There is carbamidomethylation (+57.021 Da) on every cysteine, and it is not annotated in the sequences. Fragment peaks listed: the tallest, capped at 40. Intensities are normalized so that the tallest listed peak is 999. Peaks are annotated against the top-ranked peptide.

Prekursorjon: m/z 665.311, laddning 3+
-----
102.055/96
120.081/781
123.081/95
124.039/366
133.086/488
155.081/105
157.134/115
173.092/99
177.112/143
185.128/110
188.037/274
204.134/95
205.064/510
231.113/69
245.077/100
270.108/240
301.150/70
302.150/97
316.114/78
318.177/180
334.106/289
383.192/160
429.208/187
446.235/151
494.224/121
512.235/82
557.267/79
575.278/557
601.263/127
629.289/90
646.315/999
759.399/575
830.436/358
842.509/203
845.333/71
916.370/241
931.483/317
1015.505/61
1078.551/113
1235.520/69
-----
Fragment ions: 102.055: immonium E; 120.081: immonium F; 155.081: int. PG; 157.134: int. AL-CO; 173.092: int. TA; 185.128: int. AL; 204.134: y2; 205.064: b2; 245.077: int. DE; 270.108: b3-CH4SO; 301.150: y3-NH3; 316.114: int. DEA; 318.177: y3; 334.106: b3; 383.192: int. PGID; 429.208: y4-NH3; 446.235: y4; 512.235: int. PGIDE; 557.267: y5-H2O; 575.278: y5; 601.263: b6; 629.289: y6-NH3; 646.315: y6; 759.399: y7; 830.436: y8; 845.333: b8; 916.370: b9; 931.483: y9; 1078.551: y10; 1235.520: b12
Best hit: GM(+15.99)EPGIDEAFTALAEQNGK
Conf.: very high, 99%
Monoisotopic mass: 1992.9099 Da
Bond coverage: 13 of 18
From protein: Ferredoxin--NADP reductase (petH, Q55318)
Protein's organism: Synechocystis sp.
Neutral mass: 1992.911 Da
Stretches of unproven order: G1-M2, P4-I6, D7-E8, G18-K19

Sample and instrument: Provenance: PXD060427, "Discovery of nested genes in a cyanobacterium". The sample comes from Synechocystis sp. PCC 6803. Recorded for this sample: strain: PCC 6803; material: cells; genotype: wild type with plasmid pVZ322S expressing Slr1079-3xFLAG; treatment: bait: Slr1079-3xFLAG; time: 24 h after rhamnose induction; medium: CD medium (high-density cultivation); extract: anti-FLAG co-immunoprecipitation eluate. Digestion protease: trypsin. Tandem mass spectra were obtained on Q Exactive HF. Charge deconvolution was applied to those fragments whose charge was readable.